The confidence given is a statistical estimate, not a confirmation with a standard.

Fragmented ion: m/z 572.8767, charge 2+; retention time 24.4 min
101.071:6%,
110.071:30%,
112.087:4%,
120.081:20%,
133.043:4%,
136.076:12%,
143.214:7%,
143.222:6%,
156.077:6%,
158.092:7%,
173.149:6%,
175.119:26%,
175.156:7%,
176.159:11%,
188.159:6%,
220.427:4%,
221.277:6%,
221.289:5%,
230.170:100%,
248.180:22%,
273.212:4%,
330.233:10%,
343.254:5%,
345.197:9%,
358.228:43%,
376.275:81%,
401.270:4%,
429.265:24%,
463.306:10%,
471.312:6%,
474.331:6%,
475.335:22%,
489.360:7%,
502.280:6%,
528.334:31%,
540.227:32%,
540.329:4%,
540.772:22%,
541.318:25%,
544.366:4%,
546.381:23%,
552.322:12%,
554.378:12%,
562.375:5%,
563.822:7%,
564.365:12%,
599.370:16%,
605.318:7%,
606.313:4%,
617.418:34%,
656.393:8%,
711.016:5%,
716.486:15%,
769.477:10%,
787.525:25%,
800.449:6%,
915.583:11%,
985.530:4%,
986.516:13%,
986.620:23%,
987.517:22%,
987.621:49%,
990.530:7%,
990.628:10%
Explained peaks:
y1	376.275
y2	489.360
y3	546.381
y4	617.418
y5	716.486
y6	787.525
b1	358.228
b2	429.265
b3	528.334
b4	599.370
b5	656.393
b6	769.477
a1	330.233
a2	401.270
parent-NH3 2+	564.365
Imm-Q	101.071
whole tag	230.170
Possible sequences:
1) [TMT6plex]-QAVAGLK[TMT6plex] [99%]
Chemical formula: C46[13C]8H95N11[15N]2O13
Calculated mass: 1143.7381 Da
Intensity explained: 45%
From protein: Copper-translocating P-type ATPase (DQK91_18385, A0A6M4XHI9)
Residues: 474-480
Neutral mass: 1143.739 Da
Order not shown by the fragments: none

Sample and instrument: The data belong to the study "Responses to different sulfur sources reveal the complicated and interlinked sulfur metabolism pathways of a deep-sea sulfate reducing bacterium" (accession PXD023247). Source species: Oceanidesulfovibrio marinus. The sample: run type: fraction series; strain: CS1; material: cells. The protein sample was treated with trypsin for digestion. Instrument: Q Exactive Plus (fragmentation by HCD).